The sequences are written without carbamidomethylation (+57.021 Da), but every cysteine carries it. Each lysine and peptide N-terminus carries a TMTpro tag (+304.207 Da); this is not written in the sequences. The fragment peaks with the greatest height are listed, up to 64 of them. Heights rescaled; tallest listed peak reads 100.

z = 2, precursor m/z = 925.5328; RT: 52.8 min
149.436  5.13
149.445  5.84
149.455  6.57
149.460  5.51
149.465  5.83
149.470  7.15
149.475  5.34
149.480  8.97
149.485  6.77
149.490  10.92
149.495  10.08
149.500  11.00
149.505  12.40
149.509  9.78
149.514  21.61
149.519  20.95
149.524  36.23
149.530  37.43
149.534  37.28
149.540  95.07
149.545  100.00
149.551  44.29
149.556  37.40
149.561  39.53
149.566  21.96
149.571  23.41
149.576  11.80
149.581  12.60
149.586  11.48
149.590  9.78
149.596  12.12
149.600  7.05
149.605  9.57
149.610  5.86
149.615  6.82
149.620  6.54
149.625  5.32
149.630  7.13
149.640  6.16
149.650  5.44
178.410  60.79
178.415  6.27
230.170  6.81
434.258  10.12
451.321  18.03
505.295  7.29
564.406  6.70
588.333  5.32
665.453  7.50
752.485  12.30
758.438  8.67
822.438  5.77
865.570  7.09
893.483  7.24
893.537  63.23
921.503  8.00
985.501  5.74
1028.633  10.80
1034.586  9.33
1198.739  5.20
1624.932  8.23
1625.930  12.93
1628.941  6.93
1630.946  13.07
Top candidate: EAM(+15.99)GIYISTLK
Estimated confidence: probable, 90%
Modified residues: oxidation on M3
Elemental formula: C71[13C]14H142N14[15N]4O24S
Share of listed intensity explained: 18%
Backbone bonds with an ion: 9 of 10
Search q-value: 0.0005
From protein: Activator of 90 kDa heat shock protein ATPase homolog 1 (AHSA1, O95433)
Residues: 146-156
Measured neutral mass: 1849.051 Da
Marked peaks:
b1: 434.26
y1: 451.32
b2: 505.30
y2: 564.41
b3-64: 588.33
y3: 665.45
y4: 752.49
b5-64: 758.44
b5: 822.44
y5: 865.57
precursor-64(2+): 893.54
b6-64: 921.50
b6: 985.50
y6: 1028.63
b7-64: 1034.59
y8: 1198.74

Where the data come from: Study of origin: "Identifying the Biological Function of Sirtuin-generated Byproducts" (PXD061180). The sample derives from Homo sapiens. Proteins were proteolysed with trypsin. Fragment spectra were generated by HCD and measured on Orbitrap Fusion Lumos.